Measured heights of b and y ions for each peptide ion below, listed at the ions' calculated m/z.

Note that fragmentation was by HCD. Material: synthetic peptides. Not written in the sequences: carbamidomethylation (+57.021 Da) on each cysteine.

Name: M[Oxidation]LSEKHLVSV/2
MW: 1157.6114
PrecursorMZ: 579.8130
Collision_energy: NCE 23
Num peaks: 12
205.1183 22 y2
261.1267 11 b2
304.1867 8 y3
428.2233 28 b7++
477.7575 100 b8++
521.2735 39 b9++
554.3297 3 y5
682.4246 3 y6
811.4672 3 y7
855.4393 14 b7
898.4993 19 y8
954.5077 22 b8

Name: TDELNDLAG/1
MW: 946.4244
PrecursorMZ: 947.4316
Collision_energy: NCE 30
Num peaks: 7
217.0819 48 b2
260.1605 5 y3
346.1245 100 b3
459.2086 30 b4
573.2515 9 b5
688.2784 37 b6
801.3625 9 b7

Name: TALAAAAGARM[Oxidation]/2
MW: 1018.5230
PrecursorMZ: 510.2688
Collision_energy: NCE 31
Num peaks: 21
166.0532 4 y1
173.0921 71 b2
286.1761 65 b3
296.6472 1 y6++
322.1544 4 y2
332.1658 3 y7++
357.2133 27 b4
367.6843 2 y8++
393.1915 6 y3
424.2263 6 y9++
428.2504 14 b5
450.2129 57 y4
499.2875 10 b6
521.2501 63 y5
570.3246 2 b7
592.2872 78 y6
663.3243 100 y7
734.3614 92 y8
847.4454 25 y9
854.4843 3 b10
918.4825 1 y10

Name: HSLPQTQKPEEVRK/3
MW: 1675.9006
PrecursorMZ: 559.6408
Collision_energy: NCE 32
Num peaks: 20
225.0982 25 b2
282.1505 2 b5++
338.1823 16 b3
379.2138 20 y6++
402.2823 12 y3
443.2613 7 y7++
531.3250 4 y4
557.8144 5 y9++
563.2936 17 b5
660.3675 4 y5
664.3413 5 b6
670.3701 46 y11++
726.9121 12 y12++
757.4203 100 y6
770.4281 24 y13++
792.3999 13 b7
885.5153 14 y7
920.4948 4 b8
1013.5738 4 y8
1114.6215 5 y9

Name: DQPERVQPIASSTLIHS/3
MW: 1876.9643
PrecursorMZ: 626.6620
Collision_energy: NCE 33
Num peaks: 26
106.0499 11 y1
243.1088 100 y2
244.0928 80 b2
356.1928 22 y3
363.1825 2 b6++
408.2165 2 y8++
427.2118 14 b7++
469.2769 7 y4
470.1881 2 b4
475.7382 12 b8++
513.2849 10 y10++
567.7988 3 b10++
570.3246 6 y5
626.8484 10 y12++
657.3566 9 y6
704.8990 3 y13++
725.3577 9 b6
744.3887 20 y7
769.4203 5 y14++
815.4258 38 y8
817.9467 73 y15++
818.4387 61 b15++
853.4163 37 b7
928.5098 4 y9
1025.5626 12 y10
1063.5531 2 b9

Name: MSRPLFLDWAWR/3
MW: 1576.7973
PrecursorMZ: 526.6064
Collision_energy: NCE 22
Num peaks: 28
175.1190 4 y1
216.6213 2 y3++
219.0798 2 b2
293.1625 3 b5++
309.6610 23 y4++
361.1983 26 y2
366.6967 26 b6++
367.1745 13 y5++
375.1809 5 b3
423.2387 42 b7++
432.2354 62 y3
472.2337 2 b4
480.7522 41 b8++
497.2507 3 y7++
573.7919 19 b9++
585.3177 22 b5
602.3191 2 y9++
609.3104 9 b10++
618.3147 59 y4
680.3697 4 y10++
723.8857 33 y11++
732.3862 80 b6
733.3416 100 y5
845.4702 20 b7
846.4257 21 y6
960.4971 33 b8
993.4941 2 y7
1146.5764 1 b9

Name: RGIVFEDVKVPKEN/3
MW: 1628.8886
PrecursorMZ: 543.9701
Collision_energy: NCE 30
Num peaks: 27
133.0608 26 y1
262.1034 5 y2
327.2139 3 b3
351.7003 2 b6++
357.7109 23 y6++
390.1983 6 y3
407.2451 50 y7++
409.2138 2 b7++
426.2823 31 b4
464.7585 9 y8++
487.2511 66 y4
522.7955 2 b9++
572.3297 29 b10++
573.3508 26 b5
586.3195 45 y5
602.8140 2 y10++
620.8561 7 b11++
684.9036 8 b12++
702.3933 15 b6
714.4145 20 y6
813.4828 3 y7
817.4203 100 b7
916.4887 28 b8
928.5098 5 y8
1044.5836 4 b9
1057.5524 1 y9
1143.6521 7 b10

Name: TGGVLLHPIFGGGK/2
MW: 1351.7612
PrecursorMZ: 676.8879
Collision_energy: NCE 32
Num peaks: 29
147.1128 9 y1
159.0764 5 b2
204.1343 6 y2
216.0979 29 b3
261.1557 9 y3
315.1663 26 b4
318.1772 17 y4
406.7243 10 y8++
428.2504 20 b5
463.2664 3 y9++
465.2456 23 y5
519.8083 8 y10++
541.3344 7 b6
569.3426 3 y11++
578.3297 10 y6
597.8533 5 y12++
626.3641 7 y13++
675.3824 100 y7
678.3933 21 b7
812.4413 43 y8
888.5302 4 b9
925.5254 27 y9
1035.5986 2 b10
1038.6095 24 y10
1092.6200 2 b11
1137.6779 2 y11
1149.6415 5 b12
1194.6993 2 y12
1206.6630 3 b13